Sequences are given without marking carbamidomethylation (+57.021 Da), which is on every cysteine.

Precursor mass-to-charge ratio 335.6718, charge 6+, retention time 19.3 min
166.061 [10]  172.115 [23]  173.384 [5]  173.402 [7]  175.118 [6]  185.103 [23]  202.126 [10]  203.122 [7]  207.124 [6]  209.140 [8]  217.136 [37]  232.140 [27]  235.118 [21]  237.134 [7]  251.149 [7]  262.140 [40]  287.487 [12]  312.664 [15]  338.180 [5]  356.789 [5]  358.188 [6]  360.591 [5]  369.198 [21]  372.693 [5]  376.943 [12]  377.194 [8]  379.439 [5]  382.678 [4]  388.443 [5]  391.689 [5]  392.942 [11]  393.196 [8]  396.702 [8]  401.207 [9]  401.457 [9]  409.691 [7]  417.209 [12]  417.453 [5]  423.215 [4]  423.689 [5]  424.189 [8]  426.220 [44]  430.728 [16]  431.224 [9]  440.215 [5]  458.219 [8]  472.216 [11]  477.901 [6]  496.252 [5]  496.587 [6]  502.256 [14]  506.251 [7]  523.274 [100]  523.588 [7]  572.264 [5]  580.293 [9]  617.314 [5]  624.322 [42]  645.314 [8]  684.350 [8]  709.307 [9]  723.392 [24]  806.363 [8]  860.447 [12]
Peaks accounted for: 175.12 is y1 +R | 232.14 is y2 +G | 369.20 is y3 +H | 185.10 is y3++ | 426.22 is y4 +G | 523.27 is y5 +P | 262.14 is y5++ | 624.32 is y6 +T | 312.66 is y6++ | 723.39 is y7 +V | 860.45 is y8 +H | 430.73 is y8++ | 287.49 is y8+++ | 477.90 is y13+++ | 523.59 is y14+++ +H | 496.25 is b13+++ | 506.25 is y5-NH3 | 203.12 is a2 | 207.12 is PH-CO internal | 209.14 is HV-CO internal | 235.12 is PH internal | 237.13 is HV internal | 251.15 is HL internal | 338.18 is HVT internal | 496.59 is b13+++ 13C
First choice: VMLPHSSM[+15.9949]HLHVTPGHGR (leaning); or VM[+15.9949]LPHSSMHLHVTPGHGR (doubtful)
The doubt is over which residue is modified.
Neutral mass: 2007.987 Da

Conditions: The sample was prepared from Ferrimicrobium acidiphilum DSM 19497. Recorded for this sample: run type: fraction series; strain: DSM 19497; material: cells; fraction: basic reverse phase fraction 11. The proteins had been digested by trypsin. The mass spectrometer used was Orbitrap Fusion, with HCD as the fragmentation method.